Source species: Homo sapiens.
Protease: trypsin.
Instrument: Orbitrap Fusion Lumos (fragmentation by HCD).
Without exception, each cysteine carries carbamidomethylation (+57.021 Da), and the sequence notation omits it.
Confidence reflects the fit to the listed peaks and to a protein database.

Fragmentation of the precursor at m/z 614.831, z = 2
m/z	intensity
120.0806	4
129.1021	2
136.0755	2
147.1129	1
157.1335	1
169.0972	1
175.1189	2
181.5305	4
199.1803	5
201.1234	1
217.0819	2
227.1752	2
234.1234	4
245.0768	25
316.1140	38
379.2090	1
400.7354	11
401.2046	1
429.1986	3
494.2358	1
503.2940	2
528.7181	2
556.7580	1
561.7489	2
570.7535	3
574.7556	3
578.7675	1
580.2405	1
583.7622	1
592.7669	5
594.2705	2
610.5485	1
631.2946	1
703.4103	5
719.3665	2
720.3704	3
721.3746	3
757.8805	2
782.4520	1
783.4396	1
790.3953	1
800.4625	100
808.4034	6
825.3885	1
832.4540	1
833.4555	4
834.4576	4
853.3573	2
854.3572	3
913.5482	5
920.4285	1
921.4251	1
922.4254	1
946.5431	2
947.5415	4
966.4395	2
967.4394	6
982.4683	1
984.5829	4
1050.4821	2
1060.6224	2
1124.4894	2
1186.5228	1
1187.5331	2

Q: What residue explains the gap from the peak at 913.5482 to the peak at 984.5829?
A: The observed gap, 71.0347, agrees with the residue mass of alanine (A), 71.0371.

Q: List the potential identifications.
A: {"DEALPSLTQVR": "99%"}

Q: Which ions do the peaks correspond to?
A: 175.12 is y1, 503.29 is y4, 703.41 is y6, 800.46 is y7, 400.74 is y7^2+, 913.55 is y8, 984.58 is y9, 245.08 is b2, 316.11 is b3, 429.20 is b4, 782.45 is y7-H2O, 783.44 is y7-NH3, 217.08 is a2, 401.20 is a4, 201.12 is int. SL

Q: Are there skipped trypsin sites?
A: It has none.

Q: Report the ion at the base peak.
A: Peak at m/z 800.4625, assigned y7: the last 7 residues (PSLTQVR), charge 1+.

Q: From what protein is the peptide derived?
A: DNA excision repair protein ERCC-5 (ERCC5, P28715), residues 128 to 138.

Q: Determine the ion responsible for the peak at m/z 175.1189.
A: Ion y1 is the peak at m/z 175.1189: the last residue (R), charge 1+.